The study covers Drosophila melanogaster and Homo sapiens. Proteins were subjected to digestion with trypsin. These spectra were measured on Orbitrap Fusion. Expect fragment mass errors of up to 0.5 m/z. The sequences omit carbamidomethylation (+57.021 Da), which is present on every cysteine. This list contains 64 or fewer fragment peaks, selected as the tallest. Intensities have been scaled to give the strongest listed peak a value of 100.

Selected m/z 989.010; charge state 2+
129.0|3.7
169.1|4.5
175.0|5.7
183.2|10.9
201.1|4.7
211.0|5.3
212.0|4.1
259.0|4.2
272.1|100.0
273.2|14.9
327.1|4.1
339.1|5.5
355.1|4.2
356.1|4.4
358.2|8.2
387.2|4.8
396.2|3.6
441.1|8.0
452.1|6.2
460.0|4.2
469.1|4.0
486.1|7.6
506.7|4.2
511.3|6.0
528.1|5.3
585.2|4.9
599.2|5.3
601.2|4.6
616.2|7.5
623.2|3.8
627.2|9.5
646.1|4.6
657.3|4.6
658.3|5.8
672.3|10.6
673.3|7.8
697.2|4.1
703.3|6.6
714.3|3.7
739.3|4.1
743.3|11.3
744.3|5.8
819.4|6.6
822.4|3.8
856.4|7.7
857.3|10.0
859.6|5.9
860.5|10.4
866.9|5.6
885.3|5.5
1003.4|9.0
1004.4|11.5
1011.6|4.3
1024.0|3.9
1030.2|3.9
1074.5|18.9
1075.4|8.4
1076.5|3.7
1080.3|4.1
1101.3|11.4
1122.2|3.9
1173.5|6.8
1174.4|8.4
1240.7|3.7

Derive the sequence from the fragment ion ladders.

Precursor at m/z 989.010 and 2+, hence neutral mass 1976.005 Da.

y ladder, starting at 19.018 for water plus a proton, read from the C-terminus:
y1 175.0: +156.0 = R
y2 272.1: +97.1 = P
y3 387.2: +115.1 = D
y4 486.1: +98.9 = V
y5 585.2: +99.1 = V
y6 672.3: +87.1 = S
y7 743.3: +71.0 = A
y8 856.4: +113.1 = L/I
y9 1003.4: +147.0 = F
y10 1074.5: +71.1 = A
y11 1173.5: +99.0 = V
From the last y ion up to MH+: 803.5 = unidentified residues

Starting from a proton (1.007), the b series reads from the N-terminus:
b? 259.0: +258.0 = tentatively E + E
b? 356.1: +97.1 = P
b? 616.2: +260.1 = possibly E + M, or F + L/I, or L/I + M(+15.99), or P + Y
b? 703.3: +87.1 = S

From b 703.3, y 1173.5 and the neutral mass: 101.2 = T

So far the sequence reads <gap 258.0>P<gap 260.1>STVAFLASVVDPR, with masses in place of the unread parts. Mass does not tell L from I, so L stands for either.

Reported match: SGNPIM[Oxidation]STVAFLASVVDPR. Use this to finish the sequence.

The gap of 258.0 is SGN, calculated 258.096.
The gap of 260.1 is IM[Oxidation], calculated 260.119.
Total: 1976.004 Da calculated, 1976.005 Da from the precursor.

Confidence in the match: firm
Peak labels: y1 (175.0), b3 (259.0), y2 (272.1), b4-NH3 (339.1), b4 (356.1), y3 (387.2), a5 (441.1), b5-NH3 (452.1), y4 (486.1), y5 (585.2), b6-NH3 (599.2), b6 (616.2), y6 (672.3), b7 (703.3), y7 (743.3), y7 isotope (744.3), y8 (856.4), b9-H2O (885.3), y9 (1003.4), y10 (1074.5), y10 isotope (1075.4), y11 (1173.5)